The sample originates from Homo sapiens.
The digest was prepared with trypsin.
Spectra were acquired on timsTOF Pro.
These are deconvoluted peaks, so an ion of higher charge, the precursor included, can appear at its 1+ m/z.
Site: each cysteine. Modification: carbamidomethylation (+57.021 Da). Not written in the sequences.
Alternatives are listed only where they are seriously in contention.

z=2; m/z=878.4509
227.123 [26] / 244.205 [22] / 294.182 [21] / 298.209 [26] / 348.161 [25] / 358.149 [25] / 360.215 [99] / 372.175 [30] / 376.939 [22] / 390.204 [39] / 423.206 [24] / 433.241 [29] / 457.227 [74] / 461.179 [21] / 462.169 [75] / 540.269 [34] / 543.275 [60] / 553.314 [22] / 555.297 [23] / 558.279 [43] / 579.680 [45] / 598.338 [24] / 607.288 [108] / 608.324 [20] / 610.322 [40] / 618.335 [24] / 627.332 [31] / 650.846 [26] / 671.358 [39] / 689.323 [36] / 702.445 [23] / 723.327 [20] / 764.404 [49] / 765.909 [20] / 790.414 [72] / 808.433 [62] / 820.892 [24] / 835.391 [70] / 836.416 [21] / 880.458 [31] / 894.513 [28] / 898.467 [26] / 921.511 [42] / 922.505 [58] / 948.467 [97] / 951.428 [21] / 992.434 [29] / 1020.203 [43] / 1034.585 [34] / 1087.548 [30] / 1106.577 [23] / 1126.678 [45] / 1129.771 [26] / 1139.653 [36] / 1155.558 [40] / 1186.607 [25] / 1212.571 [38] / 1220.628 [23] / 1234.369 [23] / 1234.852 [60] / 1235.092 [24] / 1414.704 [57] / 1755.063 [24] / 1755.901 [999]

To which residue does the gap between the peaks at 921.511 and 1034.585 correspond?
The spacing of 113.074 matches leucine or isoleucine (L/I), whose residue mass is 113.084.

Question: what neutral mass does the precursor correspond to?
Applying (m/z − 1.00728) × 2 yields 1754.887 Da.

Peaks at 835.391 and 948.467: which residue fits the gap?
The residue matching the gap of 113.076 is leucine or isoleucine (L/I), residue mass 113.084.

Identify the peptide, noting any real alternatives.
{"LDIDLTHLIDSCVNK": "99%"}

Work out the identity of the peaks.
y5: 607.288
y7: 835.391
y8: 948.467
y9^2: 543.275
y10: 1186.607
y12: 1414.704
y13^2: 764.404
b4: 457.227
b6: 671.358
b7: 808.433
b8: 921.511
b9: 1034.585
b7-18: 790.414
precursor: 1755.901
SCVN internal: 461.179
DSCV internal: 462.169

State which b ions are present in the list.
b4, b6, b7, b8 and b9.